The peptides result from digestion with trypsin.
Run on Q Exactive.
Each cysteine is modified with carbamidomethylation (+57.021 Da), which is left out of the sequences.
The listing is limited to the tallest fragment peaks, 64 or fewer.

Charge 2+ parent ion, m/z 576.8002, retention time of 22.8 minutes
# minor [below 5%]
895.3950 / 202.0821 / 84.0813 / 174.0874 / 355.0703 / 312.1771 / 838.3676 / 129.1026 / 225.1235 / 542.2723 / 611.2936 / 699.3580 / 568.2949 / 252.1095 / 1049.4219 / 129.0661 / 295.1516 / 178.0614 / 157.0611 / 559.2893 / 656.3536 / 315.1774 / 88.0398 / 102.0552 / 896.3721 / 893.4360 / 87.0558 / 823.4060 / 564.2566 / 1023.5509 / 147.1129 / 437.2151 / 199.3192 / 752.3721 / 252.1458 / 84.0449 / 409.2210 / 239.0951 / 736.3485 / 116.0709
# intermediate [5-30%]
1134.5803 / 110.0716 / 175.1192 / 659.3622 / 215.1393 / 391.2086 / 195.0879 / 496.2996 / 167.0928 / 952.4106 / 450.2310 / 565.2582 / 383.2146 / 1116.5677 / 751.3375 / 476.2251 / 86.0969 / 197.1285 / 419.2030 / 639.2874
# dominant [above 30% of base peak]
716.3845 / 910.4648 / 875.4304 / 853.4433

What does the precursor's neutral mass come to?
That works out to 1151.586 Da: (m/z − 1.00728) × 2.

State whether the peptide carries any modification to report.
No.

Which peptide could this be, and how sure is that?
1. EIGHGYLAHR | very strong

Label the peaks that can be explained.
* 175.1192 = y1
* 312.1771 = y2
* 383.2146 = y3
* 496.2996 = y4
* 659.3622 = y5
* 716.3845 = y6
* 853.4433 = y7
* 910.4648 = y8
* 1023.5509 = y9
* 437.2151 = b4
* 295.1516 = y2-NH3
* 699.3580 = y6-NH3
* 893.4360 = y8-NH3
* 225.1235 = b2-H2O
* 419.2030 = b4-H2O
* 476.2251 = b5-H2O
* 639.2874 = b6-H2O
* 752.3721 = b7-H2O
* 823.4060 = b8-H2O
* 102.0552 = a1
* 215.1393 = a2
* 409.2210 = a4
* 167.0928 = int(GH-CO)
* 195.0879 = int(GH)
* 252.1095 = int(GHG)
* 84.0449 = imm(E-H2O)
* 86.0969 = imm(L/I)
* 110.0716 = imm(H)
Another precursor seems to contribute: NSGGSWDSSTR (2+), giving b2 202.0821, y4 450.2310, y5 565.2582, y6 751.3375, y7 838.3676, y8 895.3950, y9 952.4106